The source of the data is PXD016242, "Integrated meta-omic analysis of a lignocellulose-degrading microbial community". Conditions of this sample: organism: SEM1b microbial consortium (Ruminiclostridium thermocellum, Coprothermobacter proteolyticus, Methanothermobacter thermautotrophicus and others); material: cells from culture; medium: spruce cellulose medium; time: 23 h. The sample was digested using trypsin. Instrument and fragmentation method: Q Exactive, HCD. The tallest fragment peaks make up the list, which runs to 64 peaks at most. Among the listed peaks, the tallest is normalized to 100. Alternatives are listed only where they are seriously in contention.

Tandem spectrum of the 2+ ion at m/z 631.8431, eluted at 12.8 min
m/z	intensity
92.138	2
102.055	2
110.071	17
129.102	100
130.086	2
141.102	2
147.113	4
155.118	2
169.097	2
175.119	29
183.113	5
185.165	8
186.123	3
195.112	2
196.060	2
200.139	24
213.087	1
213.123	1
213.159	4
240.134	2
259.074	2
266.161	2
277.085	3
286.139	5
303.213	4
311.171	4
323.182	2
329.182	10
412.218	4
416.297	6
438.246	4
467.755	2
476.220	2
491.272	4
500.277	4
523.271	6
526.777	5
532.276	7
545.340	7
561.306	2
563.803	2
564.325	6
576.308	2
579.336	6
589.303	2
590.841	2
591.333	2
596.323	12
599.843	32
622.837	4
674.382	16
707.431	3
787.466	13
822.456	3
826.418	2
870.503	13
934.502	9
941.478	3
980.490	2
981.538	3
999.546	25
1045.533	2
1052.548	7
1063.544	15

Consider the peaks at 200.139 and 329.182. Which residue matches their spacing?
With a residue mass of 129.043, glutamate (E) matches the gap of 129.043.

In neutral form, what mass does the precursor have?
Multiplying (m/z − 1.00728) by 2 gives a neutral mass of 1261.672 Da.

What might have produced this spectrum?
AKEM[Oxidation]IEELKR
Match confidence: secure

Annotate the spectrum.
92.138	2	?
102.055	2	imm E
110.071	17	?
129.102	100	?
130.086	2	?
141.102	2	?
147.113	4	?
155.118	2	?
169.097	2	?
175.119	29	y1
183.113	5	b2-NH3
185.165	8	?
186.123	3	?
195.112	2	?
196.060	2	?
200.139	24	b2
213.087	1	?
213.123	1	?
213.159	4	?
240.134	2	?
259.074	2	?
266.161	2	?
277.085	3	?
286.139	5	?
303.213	4	y2
311.171	4	b3-H2O
323.182	2	?
329.182	10	b3
412.218	4	b4-CH4SO
416.297	6	y3
438.246	4	?
467.755	2	y7^2
476.220	2	b4
491.272	4	?
500.277	4	y8-CH4SO^2
523.271	6	y8-H2O^2
526.777	5	?
532.276	7	y8^2
545.340	7	y4
561.306	2	a5
563.803	2	?
564.325	6	y9-CH4SO^2
576.308	2	?
579.336	6	?
589.303	2	b5
590.841	2	?
591.333	2	?
596.323	12	y9^2
599.843	32	precursor-CH4SO^2
622.837	4	precursor-H2O^2
674.382	16	y5
707.431	3	?
787.466	13	y6
822.456	3	?
826.418	2	?
870.503	13	y7-CH4SO
934.502	9	y7
941.478	3	?
980.490	2	?
981.538	3	?
999.546	25	y8-CH4SO
1045.533	2	y8-H2O
1052.548	7	?
1063.544	15	y8

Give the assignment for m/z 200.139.
At m/z 200.139 the ion is b2, which denotes the first 2 residues (AK), charge 1+.

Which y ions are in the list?
y1, y2, y3, y4, y5, y6, y7, y8 and y9.

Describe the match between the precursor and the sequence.
The error is +1.3 ppm relative to the theoretical m/z of 631.8423.